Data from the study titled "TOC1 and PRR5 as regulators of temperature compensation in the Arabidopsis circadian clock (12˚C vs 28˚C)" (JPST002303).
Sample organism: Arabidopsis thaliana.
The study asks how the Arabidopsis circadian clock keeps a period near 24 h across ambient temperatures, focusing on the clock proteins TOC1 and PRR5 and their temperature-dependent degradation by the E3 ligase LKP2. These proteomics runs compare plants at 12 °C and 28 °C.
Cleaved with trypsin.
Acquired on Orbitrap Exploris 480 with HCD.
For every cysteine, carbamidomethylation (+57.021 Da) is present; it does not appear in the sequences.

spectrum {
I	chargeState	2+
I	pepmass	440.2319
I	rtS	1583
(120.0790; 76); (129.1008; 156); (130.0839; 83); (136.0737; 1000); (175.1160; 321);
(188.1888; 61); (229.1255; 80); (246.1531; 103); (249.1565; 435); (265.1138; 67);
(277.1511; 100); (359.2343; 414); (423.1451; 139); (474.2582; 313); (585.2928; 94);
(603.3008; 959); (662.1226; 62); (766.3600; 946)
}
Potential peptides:
#1 IYEDIAR (very strong, 99%)
Modifications: none
Molecular formula: C39H62N10O13
Theoretical neutral mass: 878.4498 Da
Intensity explained: 88%
Backbone bonds with an ion: 6 of 6
Identified fragments: y1 175.1160 | y2 246.1531 | y3 359.2343 | y4 474.2582 | y5 603.3008 | y6 766.3600 | b2 277.1511 | y2-NH3 229.1255 | y5-H2O 585.2928 | a2 249.1565 | imm Y 136.0737